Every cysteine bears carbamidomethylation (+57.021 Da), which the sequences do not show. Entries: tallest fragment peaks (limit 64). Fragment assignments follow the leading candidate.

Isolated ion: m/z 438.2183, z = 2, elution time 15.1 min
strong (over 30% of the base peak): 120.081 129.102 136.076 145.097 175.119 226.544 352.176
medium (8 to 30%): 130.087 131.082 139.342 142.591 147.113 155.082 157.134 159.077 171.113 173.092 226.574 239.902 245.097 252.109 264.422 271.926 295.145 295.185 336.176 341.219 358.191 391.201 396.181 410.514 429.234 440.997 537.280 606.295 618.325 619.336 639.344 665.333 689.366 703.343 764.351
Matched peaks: 147.113 is y1 +K; 391.201 is y3 +PM(ox); 606.295 is y5 +TN; 703.343 is y6 +P; 352.176 is y6++; 173.092 is b2 +TA; 129.102 is y1-H2O; 130.087 is y1-NH3; 639.344 is y6-CH4SO; 155.082 is b2-H2O; 145.097 is a2
Peptide: TAPTNPM(ox)K
Confidence: 0.95
Modified residues: oxidation on M7; Error: +0.2 ppm; Matched intensity: 31%; Precursor neutral mass: 874.422 Da; Stretches of unproven order: T1-A2, T4-N5, P6-M7

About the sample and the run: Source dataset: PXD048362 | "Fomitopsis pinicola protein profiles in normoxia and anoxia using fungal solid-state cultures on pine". Sample species: Fomitopsis pinicola. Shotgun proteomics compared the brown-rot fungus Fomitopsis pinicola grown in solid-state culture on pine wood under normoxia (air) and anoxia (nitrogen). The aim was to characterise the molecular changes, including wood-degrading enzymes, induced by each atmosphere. Proteolysis was carried out with trypsin. Acquisition was done on Orbitrap Exploris 480.